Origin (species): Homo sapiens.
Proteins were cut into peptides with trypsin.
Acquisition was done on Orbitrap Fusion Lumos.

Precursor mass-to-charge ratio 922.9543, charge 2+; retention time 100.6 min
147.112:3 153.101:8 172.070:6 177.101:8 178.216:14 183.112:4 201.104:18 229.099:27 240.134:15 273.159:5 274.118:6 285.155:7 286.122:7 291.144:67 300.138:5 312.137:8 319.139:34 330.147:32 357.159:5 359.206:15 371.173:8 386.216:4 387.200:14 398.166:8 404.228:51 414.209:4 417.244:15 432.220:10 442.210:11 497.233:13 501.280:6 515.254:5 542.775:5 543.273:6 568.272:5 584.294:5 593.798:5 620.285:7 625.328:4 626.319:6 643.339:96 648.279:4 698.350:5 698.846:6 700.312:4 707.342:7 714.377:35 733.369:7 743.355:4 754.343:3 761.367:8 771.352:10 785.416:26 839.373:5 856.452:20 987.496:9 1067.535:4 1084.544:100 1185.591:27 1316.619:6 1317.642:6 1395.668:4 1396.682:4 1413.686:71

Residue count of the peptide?
Number of residues: 19.

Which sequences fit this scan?
GGGFLPMTPMAAAPEGNVK - 0.99

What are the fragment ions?
y1 at 147.11 | y4 at 417.24 | y6 at 643.34 | y7 at 714.38 | y8 at 785.42 | y9 at 856.45 | y10 at 987.50 | y11 at 1084.54 | y11++ at 542.78 | y12 at 1185.59 | y13 at 1316.62 | y14 at 1413.69 | y14++ at 707.34 | b3 at 172.07 | b4 at 319.14 | b5 at 432.22 | b8 at 761.37 | y6-H2O at 625.33 | y6-NH3 at 626.32 | y12-H2O++ at 584.29 | y14-H2O at 1395.67 | b5-H2O at 414.21 | b8-H2O at 743.36 | a4 at 291.14 | a5 at 404.23 | a8 at 733.37 | int(PM-CO) at 201.10 | int(PM) at 229.10 | int(AAP) at 240.13 | int(PMA) at 300.14 | int(PMT-H2O) at 312.14 | int(PMT) at 330.15 | int(PMAA) at 371.17 | int(PEGN) at 398.17 | int(PMAAA) at 442.21 | int(PEGNV) at 497.23 | y11++ M+1 at 543.27 | y14-H2O M+1 at 1396.68

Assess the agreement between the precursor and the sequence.
The computed m/z is 922.9553; the error is therefore -1.1 ppm.

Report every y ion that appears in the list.
y1, y4, y6, y7, y8, y9, y10, y11, y12, y13 and y14.

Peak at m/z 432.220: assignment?
The annotation at m/z 432.220 is b5, which stands for the first 5 residues (GGGFL), charge 1+.

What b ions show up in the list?
b3, b4, b5 and b8.